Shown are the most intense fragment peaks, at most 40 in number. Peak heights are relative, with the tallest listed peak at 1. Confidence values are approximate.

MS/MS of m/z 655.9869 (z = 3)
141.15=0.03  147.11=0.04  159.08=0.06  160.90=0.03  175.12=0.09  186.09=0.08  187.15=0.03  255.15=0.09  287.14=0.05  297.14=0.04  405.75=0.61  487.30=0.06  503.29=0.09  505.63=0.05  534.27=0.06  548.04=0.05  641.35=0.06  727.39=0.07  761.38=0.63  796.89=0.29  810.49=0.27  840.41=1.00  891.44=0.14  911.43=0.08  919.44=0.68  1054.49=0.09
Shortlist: {"GAGTSAPRPQSNDSHQLSR": "90%"}
PTMs: none; Molecular formula: C78H128N30O30; Precursor error: -1.2 ppm; Bonds covered: 8 of 18; Measured neutral mass: 1964.939 Da; Residues the ladder does not order: G1-A2, P7-D13, S14-H15, Q16-S18
Peak labels: {"175.12": "y1 +R", "503.29": "y4 +QLS", "727.39": "y6 +SH", "761.38": "y13++", "796.89": "y14++ +A", "840.41": "y15++ +S", "919.44": "y17++ +GT", "186.09": "b3 +GAG", "287.14": "b4 +T", "159.08": "GT internal"}

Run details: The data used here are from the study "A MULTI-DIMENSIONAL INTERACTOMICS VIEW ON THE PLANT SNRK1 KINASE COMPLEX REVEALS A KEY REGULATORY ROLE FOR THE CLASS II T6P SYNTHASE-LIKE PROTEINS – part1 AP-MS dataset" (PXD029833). Source organism: Arabidopsis thaliana. Enzyme used for proteolysis: trypsin.